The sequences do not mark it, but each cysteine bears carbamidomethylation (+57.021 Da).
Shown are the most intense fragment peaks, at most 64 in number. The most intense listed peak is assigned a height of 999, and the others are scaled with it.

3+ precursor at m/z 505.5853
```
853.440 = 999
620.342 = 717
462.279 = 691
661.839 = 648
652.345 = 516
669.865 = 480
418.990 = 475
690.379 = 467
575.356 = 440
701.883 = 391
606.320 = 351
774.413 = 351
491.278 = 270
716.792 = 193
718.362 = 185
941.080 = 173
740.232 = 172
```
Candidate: SSETEKYDLSSIR (90%)
Chemical formula: C63H103N17O26
Calculated mass: 1513.7260 Da
Precursor error: +5.3 ppm
Bond coverage: 6 of 12
Matched peaks:
462.279	y4
491.278	y8 2+
575.356	y5
606.320	y10 2+
661.839	y11-H2O 2+
690.379	y6
853.440	y7

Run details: The biological source of the sample is Arabidopsis thaliana. Experimental condition: strain: Col-0; time: 2.5 weeks growth; medium: soil, 16 hour photoperiod. Protease for the digest: trypsin. Data were collected on Q Exactive.